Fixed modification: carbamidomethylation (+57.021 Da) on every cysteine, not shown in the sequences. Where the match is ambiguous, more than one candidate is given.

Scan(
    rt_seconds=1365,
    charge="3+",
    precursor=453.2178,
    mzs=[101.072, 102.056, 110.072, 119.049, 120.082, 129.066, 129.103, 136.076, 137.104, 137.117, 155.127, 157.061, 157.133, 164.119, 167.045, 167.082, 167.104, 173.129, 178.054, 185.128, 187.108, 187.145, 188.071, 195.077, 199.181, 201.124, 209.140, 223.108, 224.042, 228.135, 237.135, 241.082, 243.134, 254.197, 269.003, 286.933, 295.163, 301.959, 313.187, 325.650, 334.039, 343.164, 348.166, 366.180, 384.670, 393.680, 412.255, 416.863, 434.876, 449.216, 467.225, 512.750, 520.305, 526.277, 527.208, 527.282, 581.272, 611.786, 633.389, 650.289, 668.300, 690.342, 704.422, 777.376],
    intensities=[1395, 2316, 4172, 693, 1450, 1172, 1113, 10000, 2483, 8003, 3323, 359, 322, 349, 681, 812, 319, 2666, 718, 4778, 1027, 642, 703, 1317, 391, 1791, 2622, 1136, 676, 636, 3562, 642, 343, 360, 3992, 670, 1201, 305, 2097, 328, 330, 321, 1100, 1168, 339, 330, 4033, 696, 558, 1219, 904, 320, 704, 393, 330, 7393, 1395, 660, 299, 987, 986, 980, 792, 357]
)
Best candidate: HVETNSYDVQR[+10.0083] (confident)
PTMs: a heavy SILAC label on R11
Formula: C50[13C]6H86N14[15N]4O21
Monoisotopic mass: 1356.6298 Da
Precursor error: +1.3 ppm
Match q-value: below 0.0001
Interpreted peaks: 101.07 immonium Q | 102.06 immonium E | 110.07 immonium H | 136.08 immonium Y | 185.13 y1 | 209.14 a2 | 228.14 int(VQ) | 237.14 b2 | 313.19 y2 | 325.65 b6-H2O^2+ | 343.16 int(DVQ) | 348.17 b3-H2O | 366.18 b3 | 412.26 y3 | 449.22 b4-H2O | 467.23 b4 | 527.28 y4 | 581.27 b5 | 650.29 b6-H2O | 668.30 b6 | 690.34 y5 | 777.38 y6

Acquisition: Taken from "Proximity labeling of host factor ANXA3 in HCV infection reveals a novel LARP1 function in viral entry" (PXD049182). The study looks for host proteins near annexin A3 (ANXA3) in hepatitis C virus-infected hepatoma cells, using BioID2 proximity labeling with SILAC quantification. ANXA3-BioID2 or BioID2-only cells, HCV-infected or uninfected, were biotin-labeled. SILAC-labeled Huh7.5 cells, biotin labeling, streptavidin pull-down of mixed light/heavy lysates, SDS-PAGE and in-gel trypsin digestion; nanoAcquity C18 60 min gradient, Q Exactive DDA top15 HCD. Recorded for this sample: organism: Homo sapiens; hepatitis C virus; strain: Huh7.5; material: cell lysate streptavidin pull-down; extract: biotinylated proteins, streptavidin enrichment, in-gel trypsin digest. Peptides were generated by digestion with trypsin. Mass spectrometer: Q Exactive. Fragmentation method: HCD.